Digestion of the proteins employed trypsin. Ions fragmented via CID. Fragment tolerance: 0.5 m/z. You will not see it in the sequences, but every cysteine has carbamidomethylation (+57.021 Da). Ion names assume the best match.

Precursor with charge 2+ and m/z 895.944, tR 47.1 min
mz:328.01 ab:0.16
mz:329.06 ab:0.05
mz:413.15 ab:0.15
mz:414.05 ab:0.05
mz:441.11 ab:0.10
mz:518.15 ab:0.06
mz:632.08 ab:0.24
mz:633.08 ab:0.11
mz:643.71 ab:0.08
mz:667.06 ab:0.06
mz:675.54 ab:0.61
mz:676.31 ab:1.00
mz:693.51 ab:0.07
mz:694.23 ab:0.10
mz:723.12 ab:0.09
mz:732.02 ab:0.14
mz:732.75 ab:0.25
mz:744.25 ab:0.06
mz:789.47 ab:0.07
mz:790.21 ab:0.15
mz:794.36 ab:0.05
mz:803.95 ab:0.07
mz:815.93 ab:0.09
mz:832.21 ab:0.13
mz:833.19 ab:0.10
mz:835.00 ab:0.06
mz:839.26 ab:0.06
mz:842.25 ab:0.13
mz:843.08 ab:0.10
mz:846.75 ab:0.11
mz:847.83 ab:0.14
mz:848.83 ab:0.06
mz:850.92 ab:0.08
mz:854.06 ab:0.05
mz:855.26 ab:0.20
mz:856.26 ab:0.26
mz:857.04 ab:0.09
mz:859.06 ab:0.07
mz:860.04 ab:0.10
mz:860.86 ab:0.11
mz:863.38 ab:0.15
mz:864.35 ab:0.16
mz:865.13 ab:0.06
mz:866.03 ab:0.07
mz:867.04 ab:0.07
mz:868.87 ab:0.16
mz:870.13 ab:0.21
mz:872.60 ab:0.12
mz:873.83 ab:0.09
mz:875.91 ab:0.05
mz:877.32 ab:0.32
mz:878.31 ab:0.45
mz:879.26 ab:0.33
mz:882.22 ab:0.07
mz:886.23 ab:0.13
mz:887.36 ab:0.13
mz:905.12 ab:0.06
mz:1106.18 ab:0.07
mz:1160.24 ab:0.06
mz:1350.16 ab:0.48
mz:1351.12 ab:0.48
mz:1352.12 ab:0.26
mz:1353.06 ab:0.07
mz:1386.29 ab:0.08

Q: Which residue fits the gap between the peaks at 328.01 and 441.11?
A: The gap comes to 113.10. The residue that fits is leucine or isoleucine (L/I), residue mass 113.08.

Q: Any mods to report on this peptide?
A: Yes: oxidation on M6.

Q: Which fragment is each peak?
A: 518.15 y5, 632.08 y6 +N, 905.12 y8 +CI, 1106.18 y10 +SN, 1350.16 y12 +PM[Oxidation], 675.54 y12++, 839.26 y15++ +VDI, 328.01 b3 +LVD, 441.11 b4 +I, 886.23 b8, 744.25 a7, 413.15 a4 or y4-H2O, 633.08 y6 iso1, 1351.12 y12 iso1

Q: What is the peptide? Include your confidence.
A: LVDIPM[Oxidation]SNCINSGINK
Estimated confidence: fairly confident

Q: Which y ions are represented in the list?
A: y5, y6, y8, y10, y12 and y15.